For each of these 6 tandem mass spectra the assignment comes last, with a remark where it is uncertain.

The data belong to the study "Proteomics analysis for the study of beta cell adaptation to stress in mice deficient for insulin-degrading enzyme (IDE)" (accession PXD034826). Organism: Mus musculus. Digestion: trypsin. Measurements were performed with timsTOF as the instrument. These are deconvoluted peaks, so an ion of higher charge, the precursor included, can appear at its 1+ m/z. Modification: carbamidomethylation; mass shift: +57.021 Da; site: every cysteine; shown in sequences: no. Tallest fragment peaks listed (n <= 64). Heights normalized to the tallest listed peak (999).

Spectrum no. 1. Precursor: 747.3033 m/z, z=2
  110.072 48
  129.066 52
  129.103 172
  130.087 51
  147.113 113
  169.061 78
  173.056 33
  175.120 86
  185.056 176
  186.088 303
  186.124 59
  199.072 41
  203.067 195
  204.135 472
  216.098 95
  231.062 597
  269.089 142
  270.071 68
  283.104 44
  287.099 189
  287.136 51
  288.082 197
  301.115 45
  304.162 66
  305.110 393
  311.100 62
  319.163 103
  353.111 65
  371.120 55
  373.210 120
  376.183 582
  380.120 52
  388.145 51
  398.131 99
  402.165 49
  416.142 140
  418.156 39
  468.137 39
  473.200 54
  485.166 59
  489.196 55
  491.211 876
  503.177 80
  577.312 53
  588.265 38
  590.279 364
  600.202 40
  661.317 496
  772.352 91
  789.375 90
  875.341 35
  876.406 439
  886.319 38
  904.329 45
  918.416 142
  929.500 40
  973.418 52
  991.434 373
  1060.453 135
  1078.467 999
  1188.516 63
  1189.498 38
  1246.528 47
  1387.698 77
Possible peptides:
- DDGQSDSQAVDGDGK [99%]
Modified residues: none
Peak labels: 129.103 is y(1)-H2O, 130.087 is y(1)-NH3, 147.113 is y(1), 173.056 is int(DG), 186.088 is int(GQ), 186.124 is y(2)-H2O, 203.067 is a(2), 204.135 is y(2), 216.098 is int(QS), 231.062 is b(2), 270.071 is b(3)-H2O, 287.136 is int(SQA), 288.082 is b(3), 301.115 is int(DGQ), 319.163 is y(3), 376.183 is y(4), 388.145 is a(4), 398.131 is b(4)-H2O, 402.165 is int(DSQA), 416.142 is b(4), 418.156 is int(QSDS), 473.200 is y(5)-H2O, 485.166 is b(5)-H2O, 491.211 is y(5), 503.177 is b(5), 590.279 is y(6), 661.317 is y(7), 772.352 is y(8)-NH3, 789.375 is y(8), 876.406 is y(9), 886.319 is b(9)-H2O, 904.329 is b(9), 973.418 is y(10)-H2O, 991.434 is y(10), 1060.453 is y(11)-H2O, 1078.467 is y(11), 1188.516 is y(12)-H2O, 1189.498 is y(12)-NH3, 1246.528 is y(13)-NH3

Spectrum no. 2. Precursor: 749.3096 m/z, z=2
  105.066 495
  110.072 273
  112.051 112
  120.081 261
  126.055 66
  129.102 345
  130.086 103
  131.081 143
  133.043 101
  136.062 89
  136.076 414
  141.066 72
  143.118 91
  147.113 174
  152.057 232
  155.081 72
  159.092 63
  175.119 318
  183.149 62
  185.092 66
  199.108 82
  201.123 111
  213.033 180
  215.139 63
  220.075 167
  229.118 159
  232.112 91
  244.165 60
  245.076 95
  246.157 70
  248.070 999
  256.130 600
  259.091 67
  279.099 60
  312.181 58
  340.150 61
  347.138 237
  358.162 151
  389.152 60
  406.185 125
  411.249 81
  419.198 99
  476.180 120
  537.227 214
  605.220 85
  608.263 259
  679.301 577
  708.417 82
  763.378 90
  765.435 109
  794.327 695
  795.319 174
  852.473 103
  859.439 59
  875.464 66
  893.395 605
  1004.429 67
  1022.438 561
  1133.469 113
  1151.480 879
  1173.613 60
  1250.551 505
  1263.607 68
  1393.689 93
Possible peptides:
- NTMEENEIENM[Oxidation]K [70%]
- another sequence or form [30%]
Peak labels: 129.102 is y(1)-H2O, 130.086 is y(1)-NH3, 147.113 is y(1), 347.138 is b(3), 476.180 is b(4), 537.227 is y(4), 605.220 is b(5), 893.395 is y(7), 1004.429 is y(8)-H2O, 1022.438 is y(8), 1133.469 is y(9)-H2O, 1151.480 is y(9)

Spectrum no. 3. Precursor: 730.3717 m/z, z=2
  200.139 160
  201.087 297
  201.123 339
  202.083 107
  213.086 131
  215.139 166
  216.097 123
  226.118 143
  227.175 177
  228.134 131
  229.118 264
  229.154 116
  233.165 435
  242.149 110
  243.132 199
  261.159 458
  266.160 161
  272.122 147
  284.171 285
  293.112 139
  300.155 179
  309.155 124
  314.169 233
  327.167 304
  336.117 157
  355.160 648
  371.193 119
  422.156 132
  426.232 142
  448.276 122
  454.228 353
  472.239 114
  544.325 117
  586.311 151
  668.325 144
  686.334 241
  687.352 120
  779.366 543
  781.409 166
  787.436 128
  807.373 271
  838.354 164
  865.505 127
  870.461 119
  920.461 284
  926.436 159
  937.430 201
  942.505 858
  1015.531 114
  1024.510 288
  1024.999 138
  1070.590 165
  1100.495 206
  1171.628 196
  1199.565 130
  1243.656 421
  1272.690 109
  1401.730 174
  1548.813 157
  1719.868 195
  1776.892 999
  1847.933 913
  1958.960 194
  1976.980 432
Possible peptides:
- FITDKHFYFNK [60%]
- another sequence or form [40%]
Peak labels: 233.165 is a(2), 261.159 is b(2), 1199.565 is b(9)

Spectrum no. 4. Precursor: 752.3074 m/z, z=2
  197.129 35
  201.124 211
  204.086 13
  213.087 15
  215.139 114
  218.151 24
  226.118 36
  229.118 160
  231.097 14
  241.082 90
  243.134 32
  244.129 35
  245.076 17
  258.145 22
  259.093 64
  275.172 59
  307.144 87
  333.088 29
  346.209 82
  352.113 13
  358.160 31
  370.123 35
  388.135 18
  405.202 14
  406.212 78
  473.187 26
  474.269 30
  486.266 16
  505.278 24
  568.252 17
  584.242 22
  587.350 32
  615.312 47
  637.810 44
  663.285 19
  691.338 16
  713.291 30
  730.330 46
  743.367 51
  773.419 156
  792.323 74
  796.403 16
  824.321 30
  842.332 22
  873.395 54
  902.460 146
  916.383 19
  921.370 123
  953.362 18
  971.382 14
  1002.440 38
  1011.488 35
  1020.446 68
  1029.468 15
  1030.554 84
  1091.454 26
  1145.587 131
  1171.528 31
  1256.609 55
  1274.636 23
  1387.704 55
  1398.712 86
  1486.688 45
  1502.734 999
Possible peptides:
- GDCCTNYQVVCK [90%]
Modified residues: only the fixed ones
Peak labels: 307.144 is y(2), 333.088 is b(3), 406.212 is y(3), 505.278 is y(4), 796.403 is y(6), 1011.488 is y(8), 1171.528 is y(9)

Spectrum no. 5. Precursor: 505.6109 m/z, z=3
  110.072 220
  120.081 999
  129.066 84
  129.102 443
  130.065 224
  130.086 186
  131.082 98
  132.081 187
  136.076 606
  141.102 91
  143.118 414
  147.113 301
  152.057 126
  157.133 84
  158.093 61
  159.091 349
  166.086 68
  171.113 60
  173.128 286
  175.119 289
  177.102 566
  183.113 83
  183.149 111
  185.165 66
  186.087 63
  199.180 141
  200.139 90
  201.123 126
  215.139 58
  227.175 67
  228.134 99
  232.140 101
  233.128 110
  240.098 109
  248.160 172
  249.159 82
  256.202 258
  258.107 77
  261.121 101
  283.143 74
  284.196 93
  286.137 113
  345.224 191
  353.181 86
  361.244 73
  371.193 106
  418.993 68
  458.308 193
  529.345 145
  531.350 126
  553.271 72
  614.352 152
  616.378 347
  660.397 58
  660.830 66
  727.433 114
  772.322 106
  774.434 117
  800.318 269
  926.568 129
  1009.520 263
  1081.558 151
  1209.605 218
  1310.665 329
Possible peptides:
- EQLWLANEGLITK [99%]
Modified residues: none
Peak labels: 129.102 is y(1)-H2O, 130.086 is y(1)-NH3, 147.113 is y(1), 159.091 is Imm-W, 240.098 is b(2)-H2O, 248.160 is y(2), 258.107 is b(2), 353.181 is b(3)-H2O, 361.244 is y(3), 371.193 is b(3), 531.350 is y(5), 660.397 is y(6), 774.434 is y(7)

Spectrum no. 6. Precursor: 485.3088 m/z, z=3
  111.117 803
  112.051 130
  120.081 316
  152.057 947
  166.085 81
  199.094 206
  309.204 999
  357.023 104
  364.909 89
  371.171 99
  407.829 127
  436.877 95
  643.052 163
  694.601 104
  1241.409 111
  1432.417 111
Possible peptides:
- IQLSKIGPPFIIK [60%]
- another sequence or form [40%]
Peak labels: 120.081 is Imm-F, 309.204 is y(5)^2